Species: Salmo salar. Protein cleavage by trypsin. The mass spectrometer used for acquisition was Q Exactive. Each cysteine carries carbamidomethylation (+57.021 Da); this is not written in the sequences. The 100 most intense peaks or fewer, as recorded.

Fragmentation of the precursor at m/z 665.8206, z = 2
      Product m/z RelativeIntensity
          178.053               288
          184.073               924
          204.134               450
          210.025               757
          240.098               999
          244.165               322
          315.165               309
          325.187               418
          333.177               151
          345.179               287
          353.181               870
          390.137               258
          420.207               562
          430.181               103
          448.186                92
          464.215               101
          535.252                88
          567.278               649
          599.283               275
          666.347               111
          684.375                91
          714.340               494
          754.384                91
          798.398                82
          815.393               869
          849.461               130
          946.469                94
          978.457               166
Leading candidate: [Gln->pyro-Glu]-QQLYTFFSEGK
Reliability: 99%
Could also be: -
Elemental formula: C63H87N13O19
Matched intensity: 62%
Bonds covered: 8 of 10
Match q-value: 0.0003
Protein's organism: Salmo salar
Measured neutral mass: 1329.627 Da
Order taken from the database: Q1-Q2, G10-K11
Ions assigned: 204.134 y2+ | 240.098 b2+ | 315.165 y3-H2O+ | 325.187 a3+ | 333.177 y3+ | 353.181 b3+ | 420.207 y4+ | 567.278 y5+ | 599.283 b5-H2O+ | 714.340 y6+ | 815.393 y7+ | 978.457 y8+